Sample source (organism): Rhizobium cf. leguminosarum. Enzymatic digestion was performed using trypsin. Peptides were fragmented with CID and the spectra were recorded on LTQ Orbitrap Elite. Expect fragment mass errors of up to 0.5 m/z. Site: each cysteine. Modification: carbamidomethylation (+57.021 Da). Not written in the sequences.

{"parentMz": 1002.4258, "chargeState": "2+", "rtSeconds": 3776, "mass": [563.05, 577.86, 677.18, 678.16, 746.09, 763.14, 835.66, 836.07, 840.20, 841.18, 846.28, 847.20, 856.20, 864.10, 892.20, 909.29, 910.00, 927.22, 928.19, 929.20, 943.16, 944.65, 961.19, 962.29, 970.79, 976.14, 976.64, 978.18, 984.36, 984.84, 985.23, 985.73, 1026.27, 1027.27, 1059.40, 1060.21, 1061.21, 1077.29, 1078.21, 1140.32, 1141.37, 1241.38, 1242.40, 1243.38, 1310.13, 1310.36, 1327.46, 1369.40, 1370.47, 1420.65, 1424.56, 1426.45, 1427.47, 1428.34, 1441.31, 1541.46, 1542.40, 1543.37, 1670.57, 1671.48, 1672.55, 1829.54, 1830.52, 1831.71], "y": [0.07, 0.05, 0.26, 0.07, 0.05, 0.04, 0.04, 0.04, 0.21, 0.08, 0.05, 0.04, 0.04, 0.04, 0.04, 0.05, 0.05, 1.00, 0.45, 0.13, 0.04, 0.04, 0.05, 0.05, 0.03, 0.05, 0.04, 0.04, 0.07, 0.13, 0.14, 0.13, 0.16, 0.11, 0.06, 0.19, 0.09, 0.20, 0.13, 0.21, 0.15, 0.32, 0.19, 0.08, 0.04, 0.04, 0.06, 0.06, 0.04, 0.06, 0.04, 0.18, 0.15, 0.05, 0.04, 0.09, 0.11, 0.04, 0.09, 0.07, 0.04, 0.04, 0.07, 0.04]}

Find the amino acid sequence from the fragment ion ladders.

Given a precursor m/z of 1002.4258 and a charge of 2+, the neutral mass equals 2002.837 Da.

y series (read from the C-terminus; start 19.018, water plus a proton):
y? 563.05: +544.03 = a gap (residues unknown)
y? 677.18: +114.13 = N
y? 840.20: +163.02 = Y
y? 927.22: +87.02 = S
y? 1026.27: +99.05 = V
y? 1140.32: +114.05 = N
y? 1241.38: +101.06 = T
y? 1369.40: +128.02 = K/Q
y? 1426.45: +57.05 = G
y? 1541.46: +115.01 = D
y? 1670.57: +129.11 = E
From the last y ion to the whole peptide (MH+): 333.27 = tentatively F + W, or M(+15.99) + W, order unknown

We read the b series from the N-terminus, starting from a proton (1.007):
b? 763.14: +762.13 = a gap (residues unknown)
b? 864.10: +100.96 = T
b? 978.18: +114.08 = N
b? 1077.29: +99.11 = V
b? 1327.46: +250.17 = tentatively H + L/I, or S + Y, order unknown
b? 1441.31: +113.85 = N
b? 1829.54: +388.23 = a gap (residues unknown)
Gap from the last b ion to MH+ - H2O: 156.29 = R

What the steps support is <gap 333.27>EDG(K/Q)TNVSYN<gap 388.23>R; they leave the rest open.

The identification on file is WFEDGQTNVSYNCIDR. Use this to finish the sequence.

333.27: WF, 333.148 by calculation
388.23: C[Carbamidomethyl]ID, 388.142 by calculation
The whole peptide comes to 2002.848 Da, against 2002.837 measured.

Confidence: very high, 99%
Labelled peaks:
ion	m/z
y(4)	563.05
y(5)	677.18
y(5) 13C	678.16
b(6)-NH3	746.09
b(6)	763.14
y(14) 2+	835.66
y(6)	840.20
y(6) 13C	841.18
b(7)-H2O	846.28
b(7)	864.10
y(7)	927.22
y(7) 13C	928.19
b(8)-NH3	961.19
b(8)	978.18
y(8)	1026.27
y(8) 13C	1027.27
b(9)-H2O	1059.40
b(9)-NH3	1060.21
b(9)-NH3 13C	1061.21
b(9)	1077.29
b(9) 13C	1078.21
y(9)	1140.32
y(9) 13C	1141.37
y(10)	1241.38
y(10) 13C	1242.40
b(11)-NH3	1310.36
b(11)	1327.46
y(11)	1369.40
y(11) 13C	1370.47
b(12)-NH3	1424.56
y(12)	1426.45
y(12) 13C	1427.47
b(12)	1441.31
y(13)	1541.46
y(14)	1670.57
y(14) 13C	1671.48
b(15)	1829.54